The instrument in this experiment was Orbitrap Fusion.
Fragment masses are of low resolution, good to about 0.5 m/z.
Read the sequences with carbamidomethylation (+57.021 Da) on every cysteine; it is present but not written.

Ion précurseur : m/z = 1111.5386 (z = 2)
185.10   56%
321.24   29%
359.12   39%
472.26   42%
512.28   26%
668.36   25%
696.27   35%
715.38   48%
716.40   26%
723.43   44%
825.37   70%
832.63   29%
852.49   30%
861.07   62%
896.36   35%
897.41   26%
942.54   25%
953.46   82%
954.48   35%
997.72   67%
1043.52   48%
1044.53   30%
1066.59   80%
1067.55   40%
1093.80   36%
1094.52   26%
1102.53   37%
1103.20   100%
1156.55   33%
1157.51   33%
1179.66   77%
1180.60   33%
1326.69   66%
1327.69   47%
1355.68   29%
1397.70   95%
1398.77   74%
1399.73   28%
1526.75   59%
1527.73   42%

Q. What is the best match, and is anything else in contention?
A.
  VEGTDGHEAFLLTEGSEEK(+8)R(+10) - firm

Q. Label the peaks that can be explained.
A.
185.10  y1+ +R(+10)
321.24  y2+ +K(+8)
723.43  y6+
852.49  y7+ +E
953.46  y8+ +T
1066.59  y9+ +L
1179.66  y10+ +L
1326.69  y11+ +F
1397.70  y12+ +A
1526.75  y13+ +E
832.63  y14++ +H
861.07  y15++ +G
997.72  y18++ +GTD
696.27  b7+
825.37  b8+ +E
896.36  b9+ +A
1043.52  b10+ +F
1156.55  b11+ +L
942.54  b18-H2O++
668.36  a7+
1102.53  prec-H2O++
954.48  y8+ M+1
1044.53  b10+ M+1
1067.55  y9+ M+1
1180.60  y10+ M+1
1327.69  y11+ M+1
1398.77  y12+ M+1
1527.73  y13+ M+1